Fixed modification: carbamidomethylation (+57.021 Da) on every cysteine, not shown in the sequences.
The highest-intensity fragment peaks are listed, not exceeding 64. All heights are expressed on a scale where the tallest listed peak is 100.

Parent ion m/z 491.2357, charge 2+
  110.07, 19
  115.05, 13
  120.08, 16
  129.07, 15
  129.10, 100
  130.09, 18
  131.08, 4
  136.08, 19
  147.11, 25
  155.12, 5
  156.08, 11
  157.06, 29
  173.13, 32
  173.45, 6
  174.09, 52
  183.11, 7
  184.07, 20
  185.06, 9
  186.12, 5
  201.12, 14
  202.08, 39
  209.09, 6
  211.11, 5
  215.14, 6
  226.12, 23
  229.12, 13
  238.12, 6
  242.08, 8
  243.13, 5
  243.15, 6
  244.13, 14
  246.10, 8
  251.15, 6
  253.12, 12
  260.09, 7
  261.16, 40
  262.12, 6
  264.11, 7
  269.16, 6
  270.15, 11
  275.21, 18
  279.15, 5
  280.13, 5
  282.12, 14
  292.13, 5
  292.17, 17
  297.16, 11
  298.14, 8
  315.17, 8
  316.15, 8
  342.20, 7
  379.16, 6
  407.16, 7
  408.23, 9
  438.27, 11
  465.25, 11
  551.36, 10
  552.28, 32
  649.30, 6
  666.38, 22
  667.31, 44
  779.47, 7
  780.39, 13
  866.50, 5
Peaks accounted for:
y1-H2O	129.10
a2	174.09
y6	667.31
y2	261.16
b2	202.08
y5	552.28
internal SI-CO	173.13
y1	147.11
b2-H2O	184.07
y1-NH3	130.09
F immonium	120.08
y2-NH3	244.13
internal SI	201.12
y7	780.39
internal ID	229.12
b3-H2O	297.16
y4	465.25
y3	408.23
b2-NH3	185.06
b3-NH3	298.14
b3	315.17
internal DSG-H2O	242.08
internal SID	316.15
internal DSGF	407.16
internal SI-H2O	183.11
internal DSG	260.09
internal FN	262.12
y2-H2O	243.15
y6-H2O	649.30
internal SGF	292.13
Top hit: NSIDSGFNK
Confidence: 99%
Mods: none
Elemental formula: C41H64N12O16
Calculated mass: 980.4563 Da
Precursor mass error: +0.5 ppm
Intensity explained: 63%
Bonds covered: 7 of 8
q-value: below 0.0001
Observed mass: 980.457 Da

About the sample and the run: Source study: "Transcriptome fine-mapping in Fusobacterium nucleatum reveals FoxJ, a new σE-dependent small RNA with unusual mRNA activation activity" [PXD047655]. The specimen is from Fusobacterium nucleatum subsp. nucleatum ATCC 23726. The peptides come from proteins digested with trypsin. Which instrument and fragmentation? Orbitrap Fusion and HCD.